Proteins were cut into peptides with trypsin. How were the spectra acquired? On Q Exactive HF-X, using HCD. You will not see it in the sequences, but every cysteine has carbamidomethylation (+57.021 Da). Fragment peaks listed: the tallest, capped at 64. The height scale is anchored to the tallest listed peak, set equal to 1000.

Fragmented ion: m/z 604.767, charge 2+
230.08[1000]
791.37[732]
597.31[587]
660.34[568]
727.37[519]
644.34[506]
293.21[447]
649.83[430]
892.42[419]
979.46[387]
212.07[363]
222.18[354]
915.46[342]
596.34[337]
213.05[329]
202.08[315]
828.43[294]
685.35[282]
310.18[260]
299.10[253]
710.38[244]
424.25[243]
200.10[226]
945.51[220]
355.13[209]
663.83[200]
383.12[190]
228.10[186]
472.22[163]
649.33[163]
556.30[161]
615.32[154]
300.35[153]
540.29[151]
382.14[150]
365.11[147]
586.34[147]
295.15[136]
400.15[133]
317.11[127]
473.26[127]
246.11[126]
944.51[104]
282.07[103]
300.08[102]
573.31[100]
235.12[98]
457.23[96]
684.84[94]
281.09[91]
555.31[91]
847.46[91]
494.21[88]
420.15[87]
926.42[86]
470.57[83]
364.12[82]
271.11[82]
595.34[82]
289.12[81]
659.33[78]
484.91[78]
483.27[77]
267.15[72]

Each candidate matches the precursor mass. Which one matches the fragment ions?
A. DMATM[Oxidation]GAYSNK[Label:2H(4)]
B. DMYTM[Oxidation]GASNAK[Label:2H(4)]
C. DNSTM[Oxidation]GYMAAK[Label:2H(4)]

Option C. In terms of matched b and y ions, the counts are 0 for A, 1 for B and 9 for C.

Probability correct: 0.95
Peak labels:
m/z 202.08: a2
m/z 212.07: b2-H2O
m/z 213.05: b2-NH3
m/z 222.18: y2
m/z 230.08: b2
m/z 289.12: a3
m/z 293.21: y3
m/z 299.10: b3-H2O
m/z 300.08: b3-NH3
m/z 317.11: b3
m/z 400.15: b4-H2O
m/z 424.25: y4
m/z 644.34: y6
m/z 727.37: y7-CH4SO
m/z 791.37: y7
m/z 828.43: y8-CH4SO
m/z 892.42: y8
m/z 915.46: y9-CH4SO
m/z 979.46: y9